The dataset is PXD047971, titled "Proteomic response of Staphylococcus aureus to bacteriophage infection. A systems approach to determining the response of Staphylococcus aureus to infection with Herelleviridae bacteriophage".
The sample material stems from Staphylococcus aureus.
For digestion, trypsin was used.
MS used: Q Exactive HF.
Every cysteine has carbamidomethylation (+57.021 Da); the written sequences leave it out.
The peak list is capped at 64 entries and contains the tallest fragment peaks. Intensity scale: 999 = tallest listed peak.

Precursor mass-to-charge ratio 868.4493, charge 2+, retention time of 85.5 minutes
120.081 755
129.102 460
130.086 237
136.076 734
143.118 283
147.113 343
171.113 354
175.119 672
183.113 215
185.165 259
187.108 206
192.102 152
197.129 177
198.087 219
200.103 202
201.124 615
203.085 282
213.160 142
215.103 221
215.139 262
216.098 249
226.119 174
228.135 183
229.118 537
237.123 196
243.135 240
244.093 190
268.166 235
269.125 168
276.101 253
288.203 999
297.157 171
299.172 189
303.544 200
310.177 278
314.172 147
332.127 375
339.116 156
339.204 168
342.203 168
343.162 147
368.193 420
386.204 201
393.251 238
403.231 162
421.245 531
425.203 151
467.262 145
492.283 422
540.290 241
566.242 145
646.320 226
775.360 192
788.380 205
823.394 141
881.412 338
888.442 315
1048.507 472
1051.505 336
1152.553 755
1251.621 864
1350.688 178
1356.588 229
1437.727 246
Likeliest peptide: VAQSVVTYLENEDIR
Probability: 99%
Competing matches: -
PTMs: none
Elemental formula: C75H122N20O27
Calculated monoisotopic mass: 1734.8788 Da
Error: +3.0 ppm
Explained intensity: 38%
Cleavages seen: 12 of 14
Residues whose order the peaks leave open: V1-A2, N11-E12
Fragment assignments: 136.076: Imm-Y, 143.118: a2, 171.113: b2, 175.119: y1, 288.203: y2, 299.172: b3, 368.193: b4-H2O, 386.204: b4, 403.231: y3, 467.262: b5-H2O, 646.320: y5, 775.360: y6, 888.442: y7, 1051.505: y8, 1152.553: y9, 1251.621: y10, 1350.688: y11, 1437.727: y12